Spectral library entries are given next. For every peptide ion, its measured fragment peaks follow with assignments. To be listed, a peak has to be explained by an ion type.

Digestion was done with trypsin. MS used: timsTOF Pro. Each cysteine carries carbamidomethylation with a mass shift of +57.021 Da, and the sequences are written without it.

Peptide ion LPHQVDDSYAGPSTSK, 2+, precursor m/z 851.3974
348.20 151 b3
476.26 42 b4
519.27 62 y5
576.29 84 y6
669.30 59 y13-NH3²⁺
737.33 48 y14-H2O²⁺
737.82 54 y14-NH3²⁺
746.33 999 y14²⁺
794.85 48 y15²⁺
810.39 95 y8
842.40 162 p-H2O²⁺
892.39 53 b8
897.41 42 y9
1012.46 73 y10
1055.45 42 b9
1127.49 90 y11
Match probability: 0.99

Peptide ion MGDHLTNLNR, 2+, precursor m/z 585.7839
402.24 65 y3
434.24 167 y7²⁺
441.15 102 b4
483.23 58 y8-NH3²⁺
491.76 119 y8²⁺
511.76 59 y9-NH3²⁺
516.29 226 y4
520.26 139 y9²⁺
536.23 66 b5-H2O
554.23 185 b5
576.79 57 p-H2O²⁺
577.28 203 p-NH3²⁺
600.31 58 y5-NH3
617.33 999 y5
655.28 75 b6
712.39 89 y6-H2O
730.41 823 y6
751.31 50 b7-H2O
867.47 250 y7
982.49 79 y8
Match probability: 0.99